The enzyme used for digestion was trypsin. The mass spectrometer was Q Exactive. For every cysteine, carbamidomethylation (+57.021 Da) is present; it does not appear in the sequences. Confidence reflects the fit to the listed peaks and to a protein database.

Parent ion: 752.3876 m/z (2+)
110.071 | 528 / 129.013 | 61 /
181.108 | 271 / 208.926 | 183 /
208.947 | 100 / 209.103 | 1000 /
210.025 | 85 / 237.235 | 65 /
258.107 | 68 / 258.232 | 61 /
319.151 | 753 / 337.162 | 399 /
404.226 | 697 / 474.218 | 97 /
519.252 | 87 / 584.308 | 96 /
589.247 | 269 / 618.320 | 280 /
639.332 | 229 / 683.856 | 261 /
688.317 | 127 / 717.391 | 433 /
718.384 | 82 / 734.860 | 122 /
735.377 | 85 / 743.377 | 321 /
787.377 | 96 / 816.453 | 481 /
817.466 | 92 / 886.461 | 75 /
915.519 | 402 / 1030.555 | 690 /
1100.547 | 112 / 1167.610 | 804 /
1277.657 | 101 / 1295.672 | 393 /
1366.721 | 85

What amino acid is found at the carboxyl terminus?
R (arginine).

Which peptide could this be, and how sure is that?
1) HAQHDVVVVDTAGR 0.99

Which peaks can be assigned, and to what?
{"y4": 404.226, "y5": 519.252, "y6": 618.320, "y7": 717.391, "y8": 816.453, "y9": 915.519, "y10": 1030.555, "y11": 1167.610, "y11++": 584.308, "y12": 1295.672, "y13": 1366.721, "y13++": 683.856, "b2": 209.103, "b3": 337.162, "b4": 474.218, "b5": 589.247, "b6": 688.317, "b7": 787.377, "b8": 886.461, "b10": 1100.547, "y12-H2O": 1277.657, "y12-H2O++": 639.332, "b3-H2O": 319.151, "a2": 181.108, "parent-H2O++": 743.377, "immonium H": 110.071}

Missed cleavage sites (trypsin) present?
It has none.

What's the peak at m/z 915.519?
The peak at m/z 915.519 is y9: the last 9 residues (VVVVDTAGR), charge 1+.

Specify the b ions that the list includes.
b2, b3, b4, b5, b6, b7, b8 and b10.